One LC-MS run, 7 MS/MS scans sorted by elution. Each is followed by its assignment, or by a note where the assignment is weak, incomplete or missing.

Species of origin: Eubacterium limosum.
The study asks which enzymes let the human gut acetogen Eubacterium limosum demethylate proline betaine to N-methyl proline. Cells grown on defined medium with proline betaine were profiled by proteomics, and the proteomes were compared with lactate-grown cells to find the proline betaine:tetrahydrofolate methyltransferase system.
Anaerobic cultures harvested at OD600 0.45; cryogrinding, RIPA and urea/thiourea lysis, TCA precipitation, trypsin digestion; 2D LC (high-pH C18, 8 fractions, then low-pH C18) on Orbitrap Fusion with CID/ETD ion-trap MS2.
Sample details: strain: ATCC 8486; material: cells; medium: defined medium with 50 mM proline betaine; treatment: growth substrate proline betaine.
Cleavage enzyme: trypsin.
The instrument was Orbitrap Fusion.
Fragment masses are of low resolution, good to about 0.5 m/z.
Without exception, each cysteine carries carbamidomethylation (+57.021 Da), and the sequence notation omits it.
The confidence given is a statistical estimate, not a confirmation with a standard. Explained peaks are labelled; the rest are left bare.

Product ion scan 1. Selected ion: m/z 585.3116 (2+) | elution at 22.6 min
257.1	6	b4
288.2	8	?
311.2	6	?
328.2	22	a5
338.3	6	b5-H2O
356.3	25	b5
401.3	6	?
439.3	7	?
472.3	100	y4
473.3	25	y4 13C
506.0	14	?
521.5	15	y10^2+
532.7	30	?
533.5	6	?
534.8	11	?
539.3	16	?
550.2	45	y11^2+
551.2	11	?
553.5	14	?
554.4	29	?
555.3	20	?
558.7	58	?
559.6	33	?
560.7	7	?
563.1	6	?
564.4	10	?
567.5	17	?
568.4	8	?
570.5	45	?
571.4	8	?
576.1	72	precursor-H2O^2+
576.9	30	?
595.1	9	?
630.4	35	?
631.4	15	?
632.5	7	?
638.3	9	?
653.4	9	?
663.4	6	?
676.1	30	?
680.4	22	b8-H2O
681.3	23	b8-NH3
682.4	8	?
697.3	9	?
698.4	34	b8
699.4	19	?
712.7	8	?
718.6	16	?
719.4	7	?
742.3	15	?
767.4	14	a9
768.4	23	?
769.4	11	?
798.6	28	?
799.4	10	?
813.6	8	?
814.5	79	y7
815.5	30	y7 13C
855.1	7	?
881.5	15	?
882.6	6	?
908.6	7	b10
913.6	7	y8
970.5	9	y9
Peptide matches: {"AGAGVN[+0.9840]NIPIDK": "80%", "AGAGVNN[+0.9840]IPIDK": "20%"}
Same sequence; the site is what is uncertain.

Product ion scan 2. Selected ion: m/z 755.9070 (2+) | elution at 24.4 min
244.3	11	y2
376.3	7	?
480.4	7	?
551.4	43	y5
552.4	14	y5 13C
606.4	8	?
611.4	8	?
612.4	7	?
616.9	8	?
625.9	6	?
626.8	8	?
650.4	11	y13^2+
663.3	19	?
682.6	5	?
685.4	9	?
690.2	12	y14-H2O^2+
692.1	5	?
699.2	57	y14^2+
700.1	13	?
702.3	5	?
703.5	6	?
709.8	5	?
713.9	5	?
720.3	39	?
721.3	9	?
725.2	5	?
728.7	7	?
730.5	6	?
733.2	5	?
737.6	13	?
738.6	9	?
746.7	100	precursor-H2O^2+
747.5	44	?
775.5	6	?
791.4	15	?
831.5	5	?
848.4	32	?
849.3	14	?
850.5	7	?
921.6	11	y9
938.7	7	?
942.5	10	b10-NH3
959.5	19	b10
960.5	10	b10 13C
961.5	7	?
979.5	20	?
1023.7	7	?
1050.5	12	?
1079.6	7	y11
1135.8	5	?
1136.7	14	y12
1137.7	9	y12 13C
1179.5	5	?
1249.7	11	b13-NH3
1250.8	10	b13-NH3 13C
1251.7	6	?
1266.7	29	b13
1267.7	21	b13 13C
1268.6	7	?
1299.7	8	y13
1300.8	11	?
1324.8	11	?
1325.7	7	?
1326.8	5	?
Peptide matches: {"IPYGGTANNAPPIPK selected as M+1": "99%"}
PTMs: none
Calculated monoisotopic mass: 1508.7987 Da
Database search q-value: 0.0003
Species: Eubacterium limosum

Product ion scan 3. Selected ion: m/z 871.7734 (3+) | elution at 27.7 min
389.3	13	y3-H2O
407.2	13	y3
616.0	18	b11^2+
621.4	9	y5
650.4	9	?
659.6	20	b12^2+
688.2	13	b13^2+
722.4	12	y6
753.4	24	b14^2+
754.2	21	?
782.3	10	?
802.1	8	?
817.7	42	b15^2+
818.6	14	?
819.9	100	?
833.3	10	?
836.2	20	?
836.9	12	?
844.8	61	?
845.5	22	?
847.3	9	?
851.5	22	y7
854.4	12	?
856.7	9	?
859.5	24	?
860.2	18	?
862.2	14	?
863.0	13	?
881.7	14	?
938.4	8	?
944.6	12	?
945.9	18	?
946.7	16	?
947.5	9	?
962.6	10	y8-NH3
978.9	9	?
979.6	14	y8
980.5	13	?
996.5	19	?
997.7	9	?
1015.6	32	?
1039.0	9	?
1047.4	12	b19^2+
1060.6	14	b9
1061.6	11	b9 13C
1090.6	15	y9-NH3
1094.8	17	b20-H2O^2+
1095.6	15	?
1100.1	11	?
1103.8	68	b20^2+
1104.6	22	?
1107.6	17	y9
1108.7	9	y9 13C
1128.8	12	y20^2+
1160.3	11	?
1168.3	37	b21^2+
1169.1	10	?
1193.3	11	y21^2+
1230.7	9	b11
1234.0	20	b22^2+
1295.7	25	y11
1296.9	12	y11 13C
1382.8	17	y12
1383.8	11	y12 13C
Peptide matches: {"VQEHKPDIIGLSGMQQETTIEMK selected as M+1": "99%"}
PTMs: none
Calculated monoisotopic mass: 2611.2986 Da
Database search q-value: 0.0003

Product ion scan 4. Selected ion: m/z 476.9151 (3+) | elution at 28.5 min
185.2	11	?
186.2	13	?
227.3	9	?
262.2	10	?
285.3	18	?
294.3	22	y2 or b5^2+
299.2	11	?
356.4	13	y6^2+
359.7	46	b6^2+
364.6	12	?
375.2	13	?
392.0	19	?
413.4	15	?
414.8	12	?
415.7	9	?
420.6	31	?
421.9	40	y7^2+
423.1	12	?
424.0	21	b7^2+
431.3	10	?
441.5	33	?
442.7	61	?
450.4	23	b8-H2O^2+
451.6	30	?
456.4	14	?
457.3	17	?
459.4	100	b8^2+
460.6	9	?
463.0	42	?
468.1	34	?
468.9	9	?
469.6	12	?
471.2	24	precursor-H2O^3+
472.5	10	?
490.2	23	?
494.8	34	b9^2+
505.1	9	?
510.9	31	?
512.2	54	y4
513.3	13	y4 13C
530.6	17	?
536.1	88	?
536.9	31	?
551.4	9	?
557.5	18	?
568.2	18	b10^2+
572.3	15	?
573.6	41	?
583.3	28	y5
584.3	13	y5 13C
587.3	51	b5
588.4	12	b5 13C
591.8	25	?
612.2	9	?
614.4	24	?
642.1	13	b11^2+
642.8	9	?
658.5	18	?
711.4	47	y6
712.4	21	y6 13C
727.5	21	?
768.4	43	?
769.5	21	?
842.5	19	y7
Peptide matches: {"RTN[+0.9840]TIMQAAFFK": "90%"}
PTMs: deamidation on N3
Calculated monoisotopic mass: 1427.7231 Da
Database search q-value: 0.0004
Species: Eubacterium limosum

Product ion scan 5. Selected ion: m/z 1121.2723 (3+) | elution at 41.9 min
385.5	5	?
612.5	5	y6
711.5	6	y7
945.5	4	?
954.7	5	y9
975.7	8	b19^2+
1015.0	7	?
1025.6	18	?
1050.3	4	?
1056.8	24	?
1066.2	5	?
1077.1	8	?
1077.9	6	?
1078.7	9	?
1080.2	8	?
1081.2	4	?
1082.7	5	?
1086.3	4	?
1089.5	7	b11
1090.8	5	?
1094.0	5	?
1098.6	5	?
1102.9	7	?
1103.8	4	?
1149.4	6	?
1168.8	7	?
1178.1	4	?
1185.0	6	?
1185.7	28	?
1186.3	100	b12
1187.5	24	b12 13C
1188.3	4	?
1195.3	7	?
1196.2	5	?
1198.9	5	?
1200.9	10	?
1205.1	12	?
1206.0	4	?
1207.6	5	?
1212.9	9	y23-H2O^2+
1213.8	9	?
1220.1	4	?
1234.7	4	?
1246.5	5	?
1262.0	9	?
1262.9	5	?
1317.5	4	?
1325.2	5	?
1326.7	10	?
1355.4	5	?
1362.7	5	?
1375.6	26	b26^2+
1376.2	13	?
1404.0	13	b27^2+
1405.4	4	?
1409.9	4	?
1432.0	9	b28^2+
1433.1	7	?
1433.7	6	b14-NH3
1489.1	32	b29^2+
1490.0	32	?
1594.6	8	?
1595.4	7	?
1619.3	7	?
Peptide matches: {"LKEHPVTGGGLPTYGTEVLVNMINEVGGLPLR selected as M+1": "85%", "LKEHPVTGGGLPTYGTEVLVN[+0.9840]MINEVGGLPLR": "5%"}
Either deamidation, or the instrument picked a heavier isotope.
PTMs: none
Calculated monoisotopic mass: 3359.7911 Da
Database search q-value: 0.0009

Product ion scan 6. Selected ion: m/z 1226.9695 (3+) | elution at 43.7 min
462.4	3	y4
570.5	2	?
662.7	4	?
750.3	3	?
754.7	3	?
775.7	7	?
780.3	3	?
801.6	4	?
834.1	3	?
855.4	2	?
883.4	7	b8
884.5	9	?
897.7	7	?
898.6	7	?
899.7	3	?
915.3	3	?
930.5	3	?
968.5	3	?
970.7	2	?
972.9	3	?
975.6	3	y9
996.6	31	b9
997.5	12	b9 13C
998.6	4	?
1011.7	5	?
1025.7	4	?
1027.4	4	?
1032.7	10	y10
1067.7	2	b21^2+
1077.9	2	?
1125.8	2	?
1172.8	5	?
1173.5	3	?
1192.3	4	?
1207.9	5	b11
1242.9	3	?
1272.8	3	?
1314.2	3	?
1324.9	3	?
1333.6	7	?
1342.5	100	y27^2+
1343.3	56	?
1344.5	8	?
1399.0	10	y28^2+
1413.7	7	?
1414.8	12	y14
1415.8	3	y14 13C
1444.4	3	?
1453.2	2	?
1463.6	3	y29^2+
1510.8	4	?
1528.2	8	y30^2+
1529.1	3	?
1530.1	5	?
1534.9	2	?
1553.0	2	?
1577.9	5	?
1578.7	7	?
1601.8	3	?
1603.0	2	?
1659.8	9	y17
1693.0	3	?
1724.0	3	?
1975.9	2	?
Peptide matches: {"VAELIVEEIPNGACLQLGIGGMPN[+0.9840]AVGSLIAESDLK": "50%", "VAELIVEEIPN[+0.9840]GACLQLGIGGMPNAVGSLIAESDLK": "25%", "something else": "25%"}
Same sequence; the site is what is uncertain.

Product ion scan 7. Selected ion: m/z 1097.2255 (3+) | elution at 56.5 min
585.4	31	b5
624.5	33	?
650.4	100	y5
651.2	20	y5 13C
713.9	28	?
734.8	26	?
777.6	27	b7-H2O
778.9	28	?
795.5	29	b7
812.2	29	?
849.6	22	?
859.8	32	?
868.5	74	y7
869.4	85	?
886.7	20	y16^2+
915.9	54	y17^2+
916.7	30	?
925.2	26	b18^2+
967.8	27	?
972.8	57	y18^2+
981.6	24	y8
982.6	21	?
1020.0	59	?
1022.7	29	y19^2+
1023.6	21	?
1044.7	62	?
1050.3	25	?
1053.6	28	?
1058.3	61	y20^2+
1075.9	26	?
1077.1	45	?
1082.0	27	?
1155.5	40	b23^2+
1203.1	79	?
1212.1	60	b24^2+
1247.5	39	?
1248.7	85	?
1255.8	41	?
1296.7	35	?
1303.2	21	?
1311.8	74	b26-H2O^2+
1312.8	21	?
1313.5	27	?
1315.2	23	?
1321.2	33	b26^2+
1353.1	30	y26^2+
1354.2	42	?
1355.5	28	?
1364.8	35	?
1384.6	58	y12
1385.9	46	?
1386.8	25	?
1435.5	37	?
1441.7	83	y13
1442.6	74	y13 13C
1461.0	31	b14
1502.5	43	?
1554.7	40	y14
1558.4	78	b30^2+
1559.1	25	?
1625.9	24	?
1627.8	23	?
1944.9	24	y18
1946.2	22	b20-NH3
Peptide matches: {"KIETLPIPVIAAVN[+0.9840]GFALGGGCELSMSCDIR": "90%"}
PTMs: deamidation on N14
Calculated monoisotopic mass: 3288.6556 Da
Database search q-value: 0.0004